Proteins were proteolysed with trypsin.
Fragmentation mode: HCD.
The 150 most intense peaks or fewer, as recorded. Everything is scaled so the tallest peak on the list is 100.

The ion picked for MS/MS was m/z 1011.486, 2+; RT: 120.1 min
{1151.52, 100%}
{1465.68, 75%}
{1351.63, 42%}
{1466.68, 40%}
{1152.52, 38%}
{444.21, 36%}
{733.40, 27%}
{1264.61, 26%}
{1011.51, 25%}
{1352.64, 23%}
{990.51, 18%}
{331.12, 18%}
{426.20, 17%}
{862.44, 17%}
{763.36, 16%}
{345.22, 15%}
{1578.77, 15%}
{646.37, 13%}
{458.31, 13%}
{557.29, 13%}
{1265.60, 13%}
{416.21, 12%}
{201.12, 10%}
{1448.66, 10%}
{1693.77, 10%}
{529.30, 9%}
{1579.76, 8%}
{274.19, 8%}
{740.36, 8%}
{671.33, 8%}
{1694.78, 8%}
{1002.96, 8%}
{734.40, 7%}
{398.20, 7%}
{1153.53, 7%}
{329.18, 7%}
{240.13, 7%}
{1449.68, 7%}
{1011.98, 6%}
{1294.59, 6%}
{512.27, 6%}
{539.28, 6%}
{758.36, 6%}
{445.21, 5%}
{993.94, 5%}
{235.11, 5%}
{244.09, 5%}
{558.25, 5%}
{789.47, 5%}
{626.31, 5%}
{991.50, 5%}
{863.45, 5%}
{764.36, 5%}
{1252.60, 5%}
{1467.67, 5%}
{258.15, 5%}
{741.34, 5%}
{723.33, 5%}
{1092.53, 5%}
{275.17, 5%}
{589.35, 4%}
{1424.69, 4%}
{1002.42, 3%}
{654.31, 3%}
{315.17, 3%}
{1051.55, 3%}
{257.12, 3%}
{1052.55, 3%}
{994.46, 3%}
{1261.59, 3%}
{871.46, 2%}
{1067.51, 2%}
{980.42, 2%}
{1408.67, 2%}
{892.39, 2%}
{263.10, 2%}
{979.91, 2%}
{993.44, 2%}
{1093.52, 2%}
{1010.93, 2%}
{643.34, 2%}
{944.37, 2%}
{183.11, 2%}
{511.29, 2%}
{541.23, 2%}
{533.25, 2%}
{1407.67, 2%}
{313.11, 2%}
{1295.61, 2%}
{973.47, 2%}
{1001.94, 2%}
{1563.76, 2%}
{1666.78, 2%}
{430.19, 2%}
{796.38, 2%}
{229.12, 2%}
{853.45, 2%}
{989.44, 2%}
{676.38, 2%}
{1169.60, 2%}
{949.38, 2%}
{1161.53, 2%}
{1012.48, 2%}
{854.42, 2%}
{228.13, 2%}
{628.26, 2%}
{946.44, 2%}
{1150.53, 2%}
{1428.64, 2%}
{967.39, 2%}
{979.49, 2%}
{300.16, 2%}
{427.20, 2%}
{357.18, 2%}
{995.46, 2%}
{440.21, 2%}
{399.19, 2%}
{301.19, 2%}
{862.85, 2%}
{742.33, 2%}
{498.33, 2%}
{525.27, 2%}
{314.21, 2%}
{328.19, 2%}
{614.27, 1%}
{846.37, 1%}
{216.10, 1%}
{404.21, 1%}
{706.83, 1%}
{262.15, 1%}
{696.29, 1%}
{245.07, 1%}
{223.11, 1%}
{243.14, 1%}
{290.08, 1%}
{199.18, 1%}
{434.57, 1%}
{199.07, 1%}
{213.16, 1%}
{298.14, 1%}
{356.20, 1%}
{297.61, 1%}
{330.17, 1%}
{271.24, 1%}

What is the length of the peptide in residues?
19 residues.

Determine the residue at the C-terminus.
The residue is arginine (R).

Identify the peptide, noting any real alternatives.
ISGADINSIC(cam)Q(deam)ESGMLAVR, 0.99

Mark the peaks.
183.11 b2-H2O, 201.12 b2, 216.10 int. SGA, 228.13 int. IN, 229.12 int. DI, 240.13 b3-H2O, 244.09 int. GAD, 258.15 b3, 274.19 y2, 290.08 int. C(cam)Q(deam), 300.16 int. ADI, 301.19 a4, 315.17 int. INS, 328.19 y3-NH3, 329.18 b4, 331.12 int. SGAD, 345.22 y3, 357.18 int. GADI, 416.21 a5, 426.20 b5-H2O, 427.20 b5-H2O isotope, 430.19 int. DINS, 444.21 b5, 445.21 b5 isotope, 458.31 y4, 529.30 a6, 539.28 b6-H2O, 557.29 b6, 589.35 y5, 643.34 a7, 646.37 y6, 654.31 b7-NH3, 671.33 b7, 733.40 y7, 734.40 y7 isotope, 740.36 b8-H2O, 741.34 b8-NH3, 758.36 b8, 853.45 b9-H2O, 854.42 b9-NH3, 862.44 y8, 863.45 y8 isotope, 871.46 b9, 946.44 y18-NH3++, 973.47 y9-H2O, 991.50 y9, 1151.52 y10, 1152.52 y10 isotope, 1153.53 y10 2nd isotope, 1264.61 y11, 1265.60 y11 isotope, 1351.63 y12, 1352.64 y12 isotope, 1448.66 y13-NH3, 1465.68 y13, 1466.68 y13 isotope, 1467.67 y13 2nd isotope, 1578.77 y14

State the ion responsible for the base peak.
That's y10 at m/z 1151.52, in other words the last 10 residues (CQESGMLAVR), charge 1+.

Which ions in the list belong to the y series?
y2, y3, y4, y5, y6, y7, y8, y9, y10, y11, y12, y13 and y14.

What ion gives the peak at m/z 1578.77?
m/z 1578.77 is assigned as y14, that is, the last 14 residues (INSICQESGMLAVR), charge 1+.